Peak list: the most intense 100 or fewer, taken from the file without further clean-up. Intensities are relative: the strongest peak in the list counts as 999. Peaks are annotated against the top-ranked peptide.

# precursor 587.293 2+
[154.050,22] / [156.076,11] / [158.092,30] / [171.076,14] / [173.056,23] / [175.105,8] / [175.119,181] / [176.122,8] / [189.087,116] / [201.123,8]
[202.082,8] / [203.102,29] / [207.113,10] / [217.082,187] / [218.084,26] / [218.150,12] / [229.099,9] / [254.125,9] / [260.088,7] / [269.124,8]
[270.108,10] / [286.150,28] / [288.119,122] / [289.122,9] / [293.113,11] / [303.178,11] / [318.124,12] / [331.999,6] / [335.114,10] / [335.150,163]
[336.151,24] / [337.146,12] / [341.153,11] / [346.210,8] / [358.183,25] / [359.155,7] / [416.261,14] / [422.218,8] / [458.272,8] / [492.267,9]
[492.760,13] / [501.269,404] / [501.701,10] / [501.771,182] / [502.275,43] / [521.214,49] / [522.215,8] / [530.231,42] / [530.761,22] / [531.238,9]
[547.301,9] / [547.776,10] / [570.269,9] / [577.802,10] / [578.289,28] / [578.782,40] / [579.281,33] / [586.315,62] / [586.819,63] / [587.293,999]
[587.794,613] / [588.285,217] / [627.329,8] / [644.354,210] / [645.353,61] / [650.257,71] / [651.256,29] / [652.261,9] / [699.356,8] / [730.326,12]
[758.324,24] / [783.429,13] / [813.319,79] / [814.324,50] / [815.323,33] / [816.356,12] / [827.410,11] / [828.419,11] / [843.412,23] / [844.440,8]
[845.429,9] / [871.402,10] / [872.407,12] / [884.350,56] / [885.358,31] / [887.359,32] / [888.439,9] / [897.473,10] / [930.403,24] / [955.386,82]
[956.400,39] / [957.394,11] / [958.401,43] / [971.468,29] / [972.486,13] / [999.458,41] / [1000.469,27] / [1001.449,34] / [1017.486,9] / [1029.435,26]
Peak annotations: y1 +R at 175.12; y2 +Q at 303.18; y3 +L at 416.26; y4 +M at 547.30; y5 +P at 644.35; y8^2 +SNR at 501.27; b2 +GD at 173.06; b3 +S at 260.09; b5 +NR at 530.23; b7 +PM at 758.32; b8 +L at 871.40; b9 +Q at 999.46; y1-NH3 at 158.09; y2-NH3 at 286.15; y5-NH3 at 627.33; y6-NH3 at 783.43; y7-NH3 at 897.47; y8-H2O^2 at 492.27; y8-NH3^2 at 492.76; a7 at 730.33; a8 at 843.41; a9 at 971.47; parent-H2O^2 at 578.29; parent-NH3^2 at 578.78; parent^2 at 587.29; internal SN at 202.08; internal PM at 229.10; internal SNR at 358.18; y1 iso1 at 176.12; y8^2 iso1 at 501.77; y8^2 iso2 at 502.28; b5 iso1 at 531.24; parent-NH3^2 iso1 at 579.28; parent^2 iso1 at 587.79; y5 iso1 at 645.35; b9 iso1 at 1000.47
Top hit: GDSNRPMLQR
Confidence: 0.99
Runners-up: none in contention
Modifications: none
Calculated mass: 1172.5720 Da
Matched intensity: 61%
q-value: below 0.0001
Source protein: Threonine--tRNA ligase (thrS, Q5LTX8)
Residues: 212-221
Species: Ruegeria pomeroyi
Measured neutral mass: 1172.571 Da
Residues the ladder does not order: G1-D2, N4-R5

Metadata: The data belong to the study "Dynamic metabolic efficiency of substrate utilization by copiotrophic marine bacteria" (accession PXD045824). The study covers Alteromonas macleodii and Ruegeria pomeroyi DSS-3. For digestion, trypsin was used. Instrument = Orbitrap Fusion.